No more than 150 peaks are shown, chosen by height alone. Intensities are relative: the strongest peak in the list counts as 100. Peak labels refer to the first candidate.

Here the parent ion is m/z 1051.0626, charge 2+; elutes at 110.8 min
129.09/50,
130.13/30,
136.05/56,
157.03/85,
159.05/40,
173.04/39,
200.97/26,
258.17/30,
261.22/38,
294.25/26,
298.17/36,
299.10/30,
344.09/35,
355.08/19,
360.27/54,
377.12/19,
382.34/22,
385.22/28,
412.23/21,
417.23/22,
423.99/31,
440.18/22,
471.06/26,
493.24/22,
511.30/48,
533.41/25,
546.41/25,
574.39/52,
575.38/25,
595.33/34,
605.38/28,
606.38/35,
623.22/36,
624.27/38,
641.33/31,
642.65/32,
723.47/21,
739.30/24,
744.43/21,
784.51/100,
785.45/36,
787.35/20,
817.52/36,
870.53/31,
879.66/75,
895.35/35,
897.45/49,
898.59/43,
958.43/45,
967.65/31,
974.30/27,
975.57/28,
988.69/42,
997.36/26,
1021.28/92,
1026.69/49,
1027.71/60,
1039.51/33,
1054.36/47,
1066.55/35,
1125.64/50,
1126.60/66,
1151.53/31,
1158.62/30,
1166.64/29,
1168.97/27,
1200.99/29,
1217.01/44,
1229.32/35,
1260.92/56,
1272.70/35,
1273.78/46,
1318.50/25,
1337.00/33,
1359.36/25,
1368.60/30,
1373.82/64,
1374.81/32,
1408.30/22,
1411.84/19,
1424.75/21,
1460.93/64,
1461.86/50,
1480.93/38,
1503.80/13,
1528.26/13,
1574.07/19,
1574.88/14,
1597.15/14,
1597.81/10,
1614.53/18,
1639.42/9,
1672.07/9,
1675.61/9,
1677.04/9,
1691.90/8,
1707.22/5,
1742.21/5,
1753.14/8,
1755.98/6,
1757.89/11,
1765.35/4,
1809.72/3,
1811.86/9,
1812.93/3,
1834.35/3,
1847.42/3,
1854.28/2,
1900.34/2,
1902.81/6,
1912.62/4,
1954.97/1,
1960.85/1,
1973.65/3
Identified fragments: 261.22 = y2 +NK; 360.27 = y3 +V; 574.39 = y5 +TI; 784.51 = y7 +PI; 1026.69 = y9 +EL; 1125.64 = y10 +V; 1272.70 = y11 +F; 1373.82 = y12 +T; 1460.93 = y13 +S; 1574.07 = y14 +L; 1757.89 = y16 +PS; 879.66 = y16^2; 173.04 = b2 +DG; 344.09 = b4 +GN; 641.33 = b7 +PSL; 1954.97 = b19; 129.09 = y1-H2O; 511.30 = b6-NH3; 623.22 = b7-H2O; 624.27 = b7-NH3; 958.43 = b10-H2O; 575.38 = y5 iso1; 785.45 = y7 iso1; 1374.81 = y12 iso1; 1461.86 = y13 iso1; 1574.88 = y14 iso1
Ranking:
1. DGGNPSLSTFVELPITIVNK: high, 99%
Modified residues: none
Formula: C94H153N23O31
Calculated mass: 2100.1103 Da
Mass error: +0.2 ppm
Matched intensity: 33%
Bond coverage: 13 of 19
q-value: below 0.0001
Protein match: Protocadherin Fat 3 (Fat3, Q8BNA6)
Location: 2161-2180
Species: Mus musculus
Residues whose order the peaks leave open: D1-G2, G3-N4, P5-S6, E12-L13, P14-I15, T16-I17

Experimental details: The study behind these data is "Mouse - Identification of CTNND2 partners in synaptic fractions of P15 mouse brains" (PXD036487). This sample is of Mus musculus origin. The sample: strain: Swiss; material: brain synaptic membrane fraction; time: postnatal day 15. Protein cleavage by trypsin. The instrument was Orbitrap Fusion, and the fragmentation method was HCD. Fragment masses are of low resolution, good to about 0.5 m/z.